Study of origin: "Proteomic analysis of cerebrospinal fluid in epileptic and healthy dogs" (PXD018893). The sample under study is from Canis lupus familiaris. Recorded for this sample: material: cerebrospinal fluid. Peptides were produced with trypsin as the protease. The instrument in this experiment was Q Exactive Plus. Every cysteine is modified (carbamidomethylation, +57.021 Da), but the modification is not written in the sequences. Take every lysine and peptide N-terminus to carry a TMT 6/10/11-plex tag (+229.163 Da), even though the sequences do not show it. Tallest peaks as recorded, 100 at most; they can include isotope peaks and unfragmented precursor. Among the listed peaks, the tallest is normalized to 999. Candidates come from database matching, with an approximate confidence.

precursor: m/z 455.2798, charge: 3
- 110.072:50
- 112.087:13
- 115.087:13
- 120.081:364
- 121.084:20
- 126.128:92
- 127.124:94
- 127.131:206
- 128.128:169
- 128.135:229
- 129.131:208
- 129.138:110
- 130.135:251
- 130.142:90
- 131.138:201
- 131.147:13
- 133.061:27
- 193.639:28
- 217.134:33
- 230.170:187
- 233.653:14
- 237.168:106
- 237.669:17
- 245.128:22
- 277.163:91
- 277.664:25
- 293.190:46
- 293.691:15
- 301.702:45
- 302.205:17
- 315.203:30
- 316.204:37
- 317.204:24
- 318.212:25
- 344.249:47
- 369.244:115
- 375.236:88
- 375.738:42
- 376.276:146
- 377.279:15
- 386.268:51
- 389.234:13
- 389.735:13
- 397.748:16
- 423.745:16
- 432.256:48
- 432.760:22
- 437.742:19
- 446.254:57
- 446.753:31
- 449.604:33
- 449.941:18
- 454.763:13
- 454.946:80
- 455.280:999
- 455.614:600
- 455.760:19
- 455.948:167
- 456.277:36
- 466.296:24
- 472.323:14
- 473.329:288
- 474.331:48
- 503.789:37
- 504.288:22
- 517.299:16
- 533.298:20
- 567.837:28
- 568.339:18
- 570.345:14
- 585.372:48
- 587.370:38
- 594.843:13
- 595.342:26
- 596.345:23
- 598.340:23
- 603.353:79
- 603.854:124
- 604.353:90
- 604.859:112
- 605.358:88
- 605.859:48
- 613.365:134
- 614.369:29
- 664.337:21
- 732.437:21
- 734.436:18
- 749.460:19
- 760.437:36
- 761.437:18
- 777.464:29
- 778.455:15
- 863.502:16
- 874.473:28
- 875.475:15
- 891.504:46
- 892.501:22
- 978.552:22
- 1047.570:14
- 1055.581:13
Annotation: y1 +K 376.28, y2 +P 473.33, y2²⁺ 237.17, y3 +N 587.37, y4 +F 734.44, y6 +PF 978.55, b1 +R 386.27, b1²⁺ 193.64, b4 +PFF 777.46, b4²⁺ 389.23, b5 +N 891.50, b5²⁺ 446.25, y3-NH3 570.35, b2-NH3 466.30, b2-NH3²⁺ 233.65, b3-NH3 613.37, b4-NH3 760.44, b5-NH3 874.47, b5-NH3²⁺ 437.74, p-NH3³⁺ 449.60, p³⁺ 455.28, int(PF-CO) 217.13, int(PF) 245.13, Imm-R-NH3 112.09, Imm-F 120.08, tag ion 230.17, tag reporter 126.13, tag reporter 127.12, tag reporter 127.13, tag reporter 128.13, tag reporter 128.14, tag reporter 129.13, tag reporter 129.14, tag reporter 130.14, tag reporter 130.14, tag reporter 131.14, tag reporter 131.15, Imm-F+i 121.08, y2²⁺+i 237.67, y1+i 377.28, b5²⁺+i 446.75, p-NH3³⁺+i 449.94, p³⁺+i 455.61, p³⁺+2i 455.95, y2+i 474.33, b3-NH3+i 614.37, b4-NH3+i 761.44, b5-NH3+i 875.48, b5+i 892.50
Top candidate: RPFFNPK
Reliability: firm
Elemental formula: C60[13C]8H104N14[15N]2O13 | Precursor mass error: -0.2 ppm | Share of listed intensity explained: 74% | Bond coverage: 5 of 6 | From protein: Clusterin (CLU, P25473) | Position in protein: 215-221 | Protein's organism: Canis lupus | Order not shown by the fragments: P2-F3